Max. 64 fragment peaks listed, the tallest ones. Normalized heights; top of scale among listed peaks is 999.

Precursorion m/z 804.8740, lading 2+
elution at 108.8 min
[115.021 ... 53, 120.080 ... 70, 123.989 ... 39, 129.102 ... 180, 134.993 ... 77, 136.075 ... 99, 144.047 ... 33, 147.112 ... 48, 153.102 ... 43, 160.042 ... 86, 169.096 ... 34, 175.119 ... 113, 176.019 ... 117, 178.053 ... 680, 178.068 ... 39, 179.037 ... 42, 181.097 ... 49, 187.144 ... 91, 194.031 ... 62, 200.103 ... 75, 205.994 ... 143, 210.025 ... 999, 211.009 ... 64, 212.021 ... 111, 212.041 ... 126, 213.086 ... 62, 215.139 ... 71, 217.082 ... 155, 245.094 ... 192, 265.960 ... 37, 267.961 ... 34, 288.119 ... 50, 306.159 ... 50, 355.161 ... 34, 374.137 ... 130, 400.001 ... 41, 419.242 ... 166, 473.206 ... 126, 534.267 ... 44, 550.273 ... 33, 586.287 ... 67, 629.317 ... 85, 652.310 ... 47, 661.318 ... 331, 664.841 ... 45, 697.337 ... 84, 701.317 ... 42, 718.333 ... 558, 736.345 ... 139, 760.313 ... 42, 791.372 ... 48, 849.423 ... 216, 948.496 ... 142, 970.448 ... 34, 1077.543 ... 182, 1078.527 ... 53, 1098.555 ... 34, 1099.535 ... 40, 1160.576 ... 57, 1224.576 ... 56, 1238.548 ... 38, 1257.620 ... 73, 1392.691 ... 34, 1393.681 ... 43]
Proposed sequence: TDAPM(+15.99)EVIW(+15.99)DIMR - confident
Chemical formula: C69H109N17O23S2
Monoisotopic mass: 1607.7324 Da
Intensity explained: 38%
Bonds covered: 11 of 12
Measured neutral mass: 1607.733 Da
Order taken from the database: T1-D2
Ions assigned:
175.119 → y1
306.159 → y2
419.242 → y3
534.267 → y4
736.345 → y5
849.423 → y6
948.496 → y7
1077.543 → y8
1224.576 → y9
661.318 → y10 2+
217.082 → b2
288.119 → b3
760.313 → b7
718.333 → y5-H2O
1160.576 → y9-CH4SO
629.317 → y10-CH4SO 2+
652.310 → y10-H2O 2+
374.137 → int PM(+15.99)E
473.206 → int PM(+15.99)EV
586.287 → int PM(+15.99)EVI

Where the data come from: The enzyme used for digestion was trypsin. Acquired on Q Exactive.